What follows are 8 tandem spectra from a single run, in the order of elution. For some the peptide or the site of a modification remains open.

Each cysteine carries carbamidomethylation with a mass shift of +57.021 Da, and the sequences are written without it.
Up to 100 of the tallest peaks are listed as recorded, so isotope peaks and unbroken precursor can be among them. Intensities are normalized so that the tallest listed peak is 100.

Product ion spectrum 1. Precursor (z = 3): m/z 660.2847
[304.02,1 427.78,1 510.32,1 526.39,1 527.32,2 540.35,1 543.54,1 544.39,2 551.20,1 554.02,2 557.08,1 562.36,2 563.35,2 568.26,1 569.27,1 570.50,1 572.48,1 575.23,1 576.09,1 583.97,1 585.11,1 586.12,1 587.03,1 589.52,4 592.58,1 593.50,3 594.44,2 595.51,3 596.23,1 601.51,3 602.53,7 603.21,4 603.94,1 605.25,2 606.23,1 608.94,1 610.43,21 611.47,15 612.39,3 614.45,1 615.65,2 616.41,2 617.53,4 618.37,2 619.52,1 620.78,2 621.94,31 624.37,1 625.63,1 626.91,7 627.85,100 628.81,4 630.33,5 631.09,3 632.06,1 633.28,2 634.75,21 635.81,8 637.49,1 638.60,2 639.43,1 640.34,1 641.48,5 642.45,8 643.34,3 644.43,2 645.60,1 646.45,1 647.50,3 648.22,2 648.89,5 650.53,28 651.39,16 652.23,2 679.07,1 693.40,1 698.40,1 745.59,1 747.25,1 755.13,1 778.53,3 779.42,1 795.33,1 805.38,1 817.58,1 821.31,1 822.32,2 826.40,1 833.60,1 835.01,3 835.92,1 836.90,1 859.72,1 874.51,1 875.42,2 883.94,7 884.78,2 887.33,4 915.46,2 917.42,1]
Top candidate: unidentified

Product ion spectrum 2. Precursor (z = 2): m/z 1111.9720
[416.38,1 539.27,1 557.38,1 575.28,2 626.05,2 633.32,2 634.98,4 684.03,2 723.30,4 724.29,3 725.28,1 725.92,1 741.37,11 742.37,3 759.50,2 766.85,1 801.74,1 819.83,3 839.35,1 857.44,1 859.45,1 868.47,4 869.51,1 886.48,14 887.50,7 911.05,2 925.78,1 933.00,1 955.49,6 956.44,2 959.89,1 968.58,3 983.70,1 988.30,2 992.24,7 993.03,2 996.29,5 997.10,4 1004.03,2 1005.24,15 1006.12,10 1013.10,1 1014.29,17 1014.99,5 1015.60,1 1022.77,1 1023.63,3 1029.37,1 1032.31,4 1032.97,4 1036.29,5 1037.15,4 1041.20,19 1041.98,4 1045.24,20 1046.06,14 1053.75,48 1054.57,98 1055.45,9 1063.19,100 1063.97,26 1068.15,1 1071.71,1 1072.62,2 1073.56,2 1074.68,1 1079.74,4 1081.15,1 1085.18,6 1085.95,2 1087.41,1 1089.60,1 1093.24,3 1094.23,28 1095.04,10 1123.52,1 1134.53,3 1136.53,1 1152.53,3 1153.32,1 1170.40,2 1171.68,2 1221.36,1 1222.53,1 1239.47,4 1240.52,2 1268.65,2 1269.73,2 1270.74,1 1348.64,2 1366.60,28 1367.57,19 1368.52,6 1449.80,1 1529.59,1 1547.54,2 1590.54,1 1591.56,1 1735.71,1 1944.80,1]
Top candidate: DTASLSTT[Phospho]PSES[Phospho]PRAQATSR
P(correct): 95%
Competing matches: -
Marked peaks:
m/z 633.32: y6
m/z 886.48: y8
m/z 1053.75: y9
m/z 1366.60: y12
m/z 968.58: y17++
m/z 1004.03: y18++
m/z 1054.57: y19++
m/z 1041.20: b10
m/z 955.49: y9-H3PO4
m/z 1268.65: y12-H3PO4
m/z 1348.64: y12-H2O
m/z 634.98: y12-H3PO4++
m/z 759.50: b8-H3PO4
m/z 1152.53: b11-H2O
m/z 1239.47: b12-H3PO4
m/z 1063.19: precursor-H3PO4++
m/z 887.50: y8 M+1
m/z 956.44: y9-H3PO4 M+1
m/z 1240.52: b12-H3PO4 M+1
m/z 1269.73: y12-H3PO4 M+1
m/z 1367.57: y12 M+1

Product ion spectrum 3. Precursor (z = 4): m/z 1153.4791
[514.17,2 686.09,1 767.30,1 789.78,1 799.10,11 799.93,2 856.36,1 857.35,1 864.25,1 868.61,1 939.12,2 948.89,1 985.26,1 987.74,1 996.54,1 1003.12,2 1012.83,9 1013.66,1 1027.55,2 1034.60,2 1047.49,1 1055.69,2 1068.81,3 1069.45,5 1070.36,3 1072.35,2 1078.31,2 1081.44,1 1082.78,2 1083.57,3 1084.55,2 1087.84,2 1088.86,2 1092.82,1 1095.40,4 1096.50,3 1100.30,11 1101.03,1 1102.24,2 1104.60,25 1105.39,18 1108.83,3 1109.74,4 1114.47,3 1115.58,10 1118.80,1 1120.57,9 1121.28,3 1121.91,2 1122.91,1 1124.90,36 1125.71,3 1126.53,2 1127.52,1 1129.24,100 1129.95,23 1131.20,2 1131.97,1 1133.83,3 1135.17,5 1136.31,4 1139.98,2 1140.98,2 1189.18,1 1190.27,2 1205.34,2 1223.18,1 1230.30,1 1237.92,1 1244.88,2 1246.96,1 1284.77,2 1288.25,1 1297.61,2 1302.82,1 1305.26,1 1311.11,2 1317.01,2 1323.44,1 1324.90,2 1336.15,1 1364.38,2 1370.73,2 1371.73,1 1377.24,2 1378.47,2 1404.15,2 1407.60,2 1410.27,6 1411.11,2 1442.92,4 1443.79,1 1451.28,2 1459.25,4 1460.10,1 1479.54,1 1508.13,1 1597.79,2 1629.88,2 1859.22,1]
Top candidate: no peptide assigned

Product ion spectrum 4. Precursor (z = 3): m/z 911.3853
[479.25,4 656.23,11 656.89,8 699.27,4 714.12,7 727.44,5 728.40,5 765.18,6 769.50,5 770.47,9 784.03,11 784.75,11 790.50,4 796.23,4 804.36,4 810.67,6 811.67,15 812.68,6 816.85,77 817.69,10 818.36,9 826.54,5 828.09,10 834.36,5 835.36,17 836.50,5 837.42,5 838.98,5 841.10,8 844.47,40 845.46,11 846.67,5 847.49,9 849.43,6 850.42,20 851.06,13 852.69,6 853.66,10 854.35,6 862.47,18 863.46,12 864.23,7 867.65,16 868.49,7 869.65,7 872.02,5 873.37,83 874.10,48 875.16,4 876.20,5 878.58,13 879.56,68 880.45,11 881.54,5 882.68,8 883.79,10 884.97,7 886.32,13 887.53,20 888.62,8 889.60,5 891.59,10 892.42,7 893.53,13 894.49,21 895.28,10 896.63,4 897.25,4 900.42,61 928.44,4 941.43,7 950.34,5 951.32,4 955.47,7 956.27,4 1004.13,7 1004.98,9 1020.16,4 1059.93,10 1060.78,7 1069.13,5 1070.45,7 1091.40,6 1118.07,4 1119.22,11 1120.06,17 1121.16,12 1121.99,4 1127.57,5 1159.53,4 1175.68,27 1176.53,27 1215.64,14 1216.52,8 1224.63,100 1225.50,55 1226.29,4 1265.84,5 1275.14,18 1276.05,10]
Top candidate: no confident match

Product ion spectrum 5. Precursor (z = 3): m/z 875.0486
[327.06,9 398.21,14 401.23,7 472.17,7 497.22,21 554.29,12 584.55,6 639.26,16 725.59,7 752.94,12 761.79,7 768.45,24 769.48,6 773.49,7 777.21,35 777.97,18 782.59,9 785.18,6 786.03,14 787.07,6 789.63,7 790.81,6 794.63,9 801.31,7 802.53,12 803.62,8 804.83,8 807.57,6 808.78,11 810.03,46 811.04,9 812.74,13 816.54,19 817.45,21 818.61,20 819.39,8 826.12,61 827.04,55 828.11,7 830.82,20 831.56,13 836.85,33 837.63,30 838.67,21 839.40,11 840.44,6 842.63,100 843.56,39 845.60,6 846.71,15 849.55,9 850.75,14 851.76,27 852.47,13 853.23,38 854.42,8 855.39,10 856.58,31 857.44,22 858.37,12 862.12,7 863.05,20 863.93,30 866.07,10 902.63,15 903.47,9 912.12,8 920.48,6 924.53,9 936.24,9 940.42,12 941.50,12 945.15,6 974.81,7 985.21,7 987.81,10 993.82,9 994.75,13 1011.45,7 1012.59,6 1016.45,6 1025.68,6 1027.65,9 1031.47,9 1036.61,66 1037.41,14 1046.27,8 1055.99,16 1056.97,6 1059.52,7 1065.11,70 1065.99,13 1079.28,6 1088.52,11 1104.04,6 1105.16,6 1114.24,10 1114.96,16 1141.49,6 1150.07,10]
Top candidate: none found

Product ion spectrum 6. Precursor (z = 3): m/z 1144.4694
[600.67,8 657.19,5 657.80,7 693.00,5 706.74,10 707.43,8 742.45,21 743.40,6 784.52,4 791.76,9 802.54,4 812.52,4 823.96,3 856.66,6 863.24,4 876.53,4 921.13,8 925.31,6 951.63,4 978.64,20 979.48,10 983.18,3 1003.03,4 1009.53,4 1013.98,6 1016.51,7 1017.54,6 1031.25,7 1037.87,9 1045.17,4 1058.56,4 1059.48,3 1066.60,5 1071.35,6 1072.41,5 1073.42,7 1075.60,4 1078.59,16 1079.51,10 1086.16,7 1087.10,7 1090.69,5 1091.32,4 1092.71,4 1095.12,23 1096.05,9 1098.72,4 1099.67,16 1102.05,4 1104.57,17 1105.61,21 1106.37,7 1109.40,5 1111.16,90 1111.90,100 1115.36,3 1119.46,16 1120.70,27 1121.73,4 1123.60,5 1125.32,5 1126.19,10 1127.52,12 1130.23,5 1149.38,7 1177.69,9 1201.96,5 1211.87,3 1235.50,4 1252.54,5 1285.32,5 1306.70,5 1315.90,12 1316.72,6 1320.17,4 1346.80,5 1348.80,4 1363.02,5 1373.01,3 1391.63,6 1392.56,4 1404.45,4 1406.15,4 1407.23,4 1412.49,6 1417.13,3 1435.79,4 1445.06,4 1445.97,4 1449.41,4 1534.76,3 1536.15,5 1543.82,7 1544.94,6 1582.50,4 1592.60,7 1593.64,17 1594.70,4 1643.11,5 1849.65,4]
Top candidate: unknown

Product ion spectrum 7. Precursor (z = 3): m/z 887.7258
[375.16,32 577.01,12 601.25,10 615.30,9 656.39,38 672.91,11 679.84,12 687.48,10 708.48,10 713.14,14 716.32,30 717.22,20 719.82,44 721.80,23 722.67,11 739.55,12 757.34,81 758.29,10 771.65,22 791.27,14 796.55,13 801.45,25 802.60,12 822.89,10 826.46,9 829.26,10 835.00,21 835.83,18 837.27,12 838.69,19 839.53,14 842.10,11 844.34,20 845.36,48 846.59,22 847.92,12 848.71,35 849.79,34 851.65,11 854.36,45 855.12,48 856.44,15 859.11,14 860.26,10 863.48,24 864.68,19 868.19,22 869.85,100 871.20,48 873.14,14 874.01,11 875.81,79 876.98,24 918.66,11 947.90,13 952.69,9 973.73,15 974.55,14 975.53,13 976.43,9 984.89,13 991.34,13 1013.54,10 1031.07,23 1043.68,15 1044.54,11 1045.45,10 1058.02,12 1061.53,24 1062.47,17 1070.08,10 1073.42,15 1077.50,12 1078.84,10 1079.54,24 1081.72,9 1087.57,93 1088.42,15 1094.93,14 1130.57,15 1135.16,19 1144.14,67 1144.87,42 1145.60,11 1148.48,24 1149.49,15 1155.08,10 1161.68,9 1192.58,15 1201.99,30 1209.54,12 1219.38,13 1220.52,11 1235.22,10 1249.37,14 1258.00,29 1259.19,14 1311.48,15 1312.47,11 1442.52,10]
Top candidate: EGS[Phospho]PGSGSSPFQLMASSEEDIIDLK
P(correct): 75%
Competing matches: EGSPGSGSS[Phospho]PFQLMASSEEDIIDLK [10%]; EGSPGSGS[Phospho]SPFQLMASSEEDIIDLK [5%]; EGSPGS[Phospho]GSSPFQLMASSEEDIIDLK [5%]
Marked peaks (best match):
m/z 375.16: y3
m/z 601.25: y5
m/z 716.32: y6
m/z 845.36: y7
m/z 1061.53: y9
m/z 1148.48: y10
m/z 796.55: y14++
m/z 869.85: y15++
m/z 918.66: y16++
m/z 1077.50: y20++
m/z 1311.48: b13
m/z 656.39: b13++
m/z 1442.52: b14
m/z 721.80: b14++
m/z 757.34: b15++
m/z 844.34: b17++
m/z 1031.07: b20++
m/z 1087.57: b21++
m/z 1144.14: b22++
m/z 672.91: b14-H3PO4++
m/z 708.48: b15-H3PO4++
m/z 1094.93: b22-H3PO4++
m/z 855.12: precursor-H3PO4+++
m/z 1062.47: y9 M+1
m/z 1149.49: y10 M+1
m/z 1312.47: b13 M+1

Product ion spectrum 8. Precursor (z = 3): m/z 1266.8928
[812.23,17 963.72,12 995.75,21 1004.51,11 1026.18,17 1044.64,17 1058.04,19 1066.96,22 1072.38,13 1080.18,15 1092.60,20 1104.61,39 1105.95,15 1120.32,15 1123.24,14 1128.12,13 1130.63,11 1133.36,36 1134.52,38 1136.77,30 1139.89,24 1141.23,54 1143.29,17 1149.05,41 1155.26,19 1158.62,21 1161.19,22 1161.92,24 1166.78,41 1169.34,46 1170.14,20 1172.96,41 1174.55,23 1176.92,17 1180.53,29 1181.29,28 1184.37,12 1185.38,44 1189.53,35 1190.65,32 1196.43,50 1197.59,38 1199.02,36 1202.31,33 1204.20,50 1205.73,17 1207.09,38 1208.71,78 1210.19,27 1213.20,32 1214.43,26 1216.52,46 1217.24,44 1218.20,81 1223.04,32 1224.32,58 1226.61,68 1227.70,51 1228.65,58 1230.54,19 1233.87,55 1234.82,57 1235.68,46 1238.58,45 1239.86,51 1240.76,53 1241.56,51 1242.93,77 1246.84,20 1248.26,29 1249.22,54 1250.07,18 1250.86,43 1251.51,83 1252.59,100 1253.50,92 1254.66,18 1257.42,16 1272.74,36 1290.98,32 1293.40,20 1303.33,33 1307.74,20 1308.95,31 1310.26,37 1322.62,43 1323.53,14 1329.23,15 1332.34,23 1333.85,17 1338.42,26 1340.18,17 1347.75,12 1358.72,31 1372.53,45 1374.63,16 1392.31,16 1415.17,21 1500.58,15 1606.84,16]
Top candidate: unknown

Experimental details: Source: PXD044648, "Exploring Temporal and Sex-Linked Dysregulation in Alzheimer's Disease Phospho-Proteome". The sample was prepared from Mus musculus. Conditions of this sample: material: hippocampus; time: 9 months of age; extract: TiO2-enriched phosphopeptides. Proteins were digested with trypsin. Acquired on LTQ Orbitrap Elite with CID. Expect fragment mass errors of up to 0.5 m/z.